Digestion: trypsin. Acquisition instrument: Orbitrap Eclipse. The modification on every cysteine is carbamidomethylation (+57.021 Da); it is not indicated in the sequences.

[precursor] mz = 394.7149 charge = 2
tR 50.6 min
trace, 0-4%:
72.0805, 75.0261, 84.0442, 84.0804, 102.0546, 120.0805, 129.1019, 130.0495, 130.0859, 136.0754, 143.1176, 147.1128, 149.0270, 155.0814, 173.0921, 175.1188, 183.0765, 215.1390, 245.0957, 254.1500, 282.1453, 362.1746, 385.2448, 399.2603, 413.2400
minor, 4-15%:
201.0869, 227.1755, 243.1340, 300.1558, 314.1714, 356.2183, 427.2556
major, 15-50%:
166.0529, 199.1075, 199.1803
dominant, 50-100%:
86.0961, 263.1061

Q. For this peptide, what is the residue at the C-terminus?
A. M (methionine).

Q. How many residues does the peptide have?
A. 7 residues in total.

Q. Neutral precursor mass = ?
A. Using (m/z − 1.00728) × 2, the mass is 787.415 Da.

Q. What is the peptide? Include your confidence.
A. {"LIEAVPM(+15.99)": "almost certain, 99%"}

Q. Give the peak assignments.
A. {"166.0529": "y1", "263.1061": "y2", "362.1746": "y3", "227.1755": "b2", "356.2183": "b3", "427.2556": "b4", "199.1075": "y2-CH4SO", "245.0957": "y2-H2O", "199.1803": "a2", "399.2603": "a4", "173.0921": "EA-CO internal", "183.0765": "EA-H2O internal", "201.0869": "EA internal", "215.1390": "IE-CO internal", "243.1340": "IE internal", "282.1453": "EAV-H2O internal", "300.1558": "EAV internal", "314.1714": "IEA internal", "413.2400": "IEAV internal", "72.0805": "immonium V", "84.0442": "immonium E-H2O", "86.0961": "immonium L/I", "102.0546": "immonium E"}

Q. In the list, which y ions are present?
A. y1, y2 and y3.

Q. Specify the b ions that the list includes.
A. b2, b3 and b4.

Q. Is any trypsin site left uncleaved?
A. No.